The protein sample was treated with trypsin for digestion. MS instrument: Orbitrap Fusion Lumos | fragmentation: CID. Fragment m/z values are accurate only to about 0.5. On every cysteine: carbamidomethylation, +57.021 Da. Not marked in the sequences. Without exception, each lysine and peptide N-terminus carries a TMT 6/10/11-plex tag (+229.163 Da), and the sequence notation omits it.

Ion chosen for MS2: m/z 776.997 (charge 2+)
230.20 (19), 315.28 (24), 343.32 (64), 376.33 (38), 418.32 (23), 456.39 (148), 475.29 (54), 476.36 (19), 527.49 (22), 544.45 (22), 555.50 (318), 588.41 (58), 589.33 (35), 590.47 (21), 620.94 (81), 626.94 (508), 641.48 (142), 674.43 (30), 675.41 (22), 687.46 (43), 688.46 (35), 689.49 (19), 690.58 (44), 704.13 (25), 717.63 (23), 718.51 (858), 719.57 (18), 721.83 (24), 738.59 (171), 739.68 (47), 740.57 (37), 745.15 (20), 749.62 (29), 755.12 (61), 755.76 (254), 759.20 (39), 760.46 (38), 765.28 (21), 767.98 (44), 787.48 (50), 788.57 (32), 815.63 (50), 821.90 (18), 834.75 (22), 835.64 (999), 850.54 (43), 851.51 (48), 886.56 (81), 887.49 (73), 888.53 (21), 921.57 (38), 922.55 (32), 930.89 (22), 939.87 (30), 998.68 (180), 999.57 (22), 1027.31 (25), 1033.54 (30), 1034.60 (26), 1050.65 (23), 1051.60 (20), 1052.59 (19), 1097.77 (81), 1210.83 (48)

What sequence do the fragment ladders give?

Since the precursor at m/z 776.997 has charge 2+, its neutral mass is 1551.979 Da.

y series, reading in from the C-terminus, initial value water plus a proton (19.018):
y1 376.33: +357.31 = K(+229.16)
y3 544.45: +168.12 = possibly A + P
y4 641.48: +97.03 = P
y5 738.59: +97.11 = P
y6 835.64: +97.05 = P
y7 998.68: +163.04 = Y
y8 1097.77: +99.09 = V
y9 1210.83: +113.06 = L/I
The whole peptide (MH+) lies 342.16 above the last y ion, matching L/I with the terminal +229.16

b ions read from the N-terminal end; the starting point is a proton (1.007):
b1 343.32: +342.31 = L/I with the terminal +229.16
b2 456.39: +113.07 = L/I
b3 555.50: +99.11 = V
b4 718.51: +163.01 = Y
b5 815.63: +97.12 = P

That gives LLVYPPP[gap 168.12]K; these steps do not settle the rest. L stands for leucine or isoleucine, which have the same mass.

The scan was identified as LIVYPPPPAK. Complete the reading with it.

168.12 Da is PA, whose residues add up to 168.090.
The peptide's calculated mass is 1551.979 Da.

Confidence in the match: very strong
Peak annotations: a1 at 315.28 | b1 at 343.32 | y1 at 376.33 | y6++ at 418.32 | b2 at 456.39 | y3 at 544.45 | b3 at 555.50 | y4 at 641.48 | a4 at 690.58 | b4 at 718.51 | b4 isotope at 719.57 | y5 at 738.59 | y5 isotope at 739.68 | b5 at 815.63 | y6 at 835.64 | y7 at 998.68 | y7 isotope at 999.57 | y8 at 1097.77 | y9 at 1210.83